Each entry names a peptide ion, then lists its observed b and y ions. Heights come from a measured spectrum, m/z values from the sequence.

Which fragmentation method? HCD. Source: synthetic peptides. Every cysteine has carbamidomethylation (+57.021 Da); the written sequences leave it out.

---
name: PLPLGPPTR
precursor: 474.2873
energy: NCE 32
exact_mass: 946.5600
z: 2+
mz: [175.12,211.14,235.64,308.20,369.22,373.22,425.76,470.27,527.29,640.38,737.43,850.51]
I: [20,370,10,30,689,20,30,140,669,220,999,30]
ann: ["y1+","b2+","y4++","b3+","y7++","y3+","y8++","y4+","y5+","y6+","y7+","y8+"]

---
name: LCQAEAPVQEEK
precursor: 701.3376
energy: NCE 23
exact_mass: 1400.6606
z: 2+
mz: [147.11,274.12,276.16,402.18,405.20,473.22,533.26,564.78,602.26,644.80,673.30,729.38,800.41,869.42,929.46,997.48,1000.49,1126.52,1128.55]
I: [60,739,120,340,180,290,160,240,260,400,340,999,609,60,559,60,699,40,769]
ann: ["y1+","b2+","y2+","b3+","y3+","b4+","y4+","y10++","b5+","y11++","b6+","y6+","y7+","b8+","y8+","b9+","y9+","b10+","y10+"]

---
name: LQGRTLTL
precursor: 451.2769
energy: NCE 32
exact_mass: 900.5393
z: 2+
mz: [132.10,233.15,242.15,385.73,455.27,556.32,603.38,660.40,669.40,770.45,788.46]
I: [410,160,140,90,40,100,20,999,150,280,619]
ann: ["y1+","y2+","b2+","b7++","b4+","b5+","y5+","y6+","b6+","b7+","y7+"]

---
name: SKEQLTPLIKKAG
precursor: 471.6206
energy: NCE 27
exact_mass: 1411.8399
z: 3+
mz: [147.08,216.13,237.12,258.68,275.17,293.66,315.22,344.19,345.18,363.75,392.71,403.27,414.27,470.81,473.24,516.35,534.84,586.32,599.36,629.43,633.89,687.37,726.49,827.53,897.50,940.62]
I: [40,200,10,30,110,40,10,300,70,999,70,190,110,50,120,260,70,210,340,90,10,150,529,40,30,20]
ann: ["y2+","b2+","b4++","y5++","y3+","b5++","y6++","b6++","b3+","y7++","b7++","y4+","y8++","y9++","b4+","y5+","y10++","b5+","y11++","y6+","b11++","b6+","y7+","y8+","b8+","y9+"]

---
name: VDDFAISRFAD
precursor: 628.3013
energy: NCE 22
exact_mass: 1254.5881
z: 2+
mz: [134.04,205.08,215.10,330.13,352.15,452.73,463.74,477.20,508.25,521.25,526.26,548.24,561.78,595.28,661.32,708.37,748.35,779.40,904.45,926.47,1041.50,1051.52,1122.56,1156.53]
I: [51,215,303,480,139,240,25,202,190,38,190,392,468,999,240,759,25,658,164,164,253,152,25,101]
ann: ["y1+","y2+","b2+","b3+","y3+","b8++","y8++","b4+","y4+","y9++","b9++","b5+","b10++","y5+","b6+","y6+","b7+","y7+","b8+","y8+","y9+","b9+","b10+","y10+"]

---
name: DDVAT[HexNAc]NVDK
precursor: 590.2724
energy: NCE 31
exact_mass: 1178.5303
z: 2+
mz: [147.11,231.06,262.14,330.13,361.21,401.17,475.25,779.38,850.42,949.48]
I: [70,809,390,859,579,689,999,50,390,160]
ann: ["y1+","b2+","y2+","b3+","y3+","b4+","y4+","y5+","y6+","y7+"]

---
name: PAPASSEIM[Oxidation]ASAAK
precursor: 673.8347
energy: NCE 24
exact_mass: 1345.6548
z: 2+
mz: [169.10,337.19,424.22,589.79,594.29,625.31,707.38,836.42,923.45,1010.48,1081.52,1178.57]
I: [80,20,10,999,10,70,20,10,30,50,20,100]
ann: ["b2+","b4+","b5+","y12++","y6+","y13++","y7+","y8+","y9+","y10+","y11+","y12+"]